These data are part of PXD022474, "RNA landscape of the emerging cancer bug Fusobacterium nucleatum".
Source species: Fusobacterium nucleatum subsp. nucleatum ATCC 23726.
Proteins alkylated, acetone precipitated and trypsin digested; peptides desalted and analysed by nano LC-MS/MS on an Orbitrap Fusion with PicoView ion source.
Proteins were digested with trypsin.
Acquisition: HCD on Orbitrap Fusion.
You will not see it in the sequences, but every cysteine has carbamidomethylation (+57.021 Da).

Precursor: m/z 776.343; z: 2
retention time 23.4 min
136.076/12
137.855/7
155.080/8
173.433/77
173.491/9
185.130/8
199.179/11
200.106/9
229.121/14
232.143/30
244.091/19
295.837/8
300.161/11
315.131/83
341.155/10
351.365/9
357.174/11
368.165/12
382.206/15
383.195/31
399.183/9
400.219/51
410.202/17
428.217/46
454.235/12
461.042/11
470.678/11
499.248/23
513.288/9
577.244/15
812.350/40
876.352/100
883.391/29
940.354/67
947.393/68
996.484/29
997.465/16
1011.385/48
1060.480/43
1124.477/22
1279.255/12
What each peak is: 200.106 is b3+ | 232.143 is y2+ | 315.131 is b4+ | 400.219 is a5+ | 410.202 is b5-H2O+ | 428.217 is b5+ | 470.678 is y8++ | 577.244 is y5-CH4SO+ | 876.352 is y8-CH4SO+ | 940.354 is y8+ | 947.393 is y9-CH4SO+ | 1011.385 is y9+ | 1060.480 is y10-CH4SO+ | 1124.477 is y10+
Call: AGADIIAPSDM(+15.99)M(+15.99)DGR
P(correct): 90%
Alternatives: none close
Mods: oxidation on M11 and oxidation on M12
Molecular formula: C61H102N18O25S2
Calculated mass: 1550.6705 Da
Source protein: Delta-aminolevulinic acid dehydratase (hemB, D5RD86)
Residues: 155-169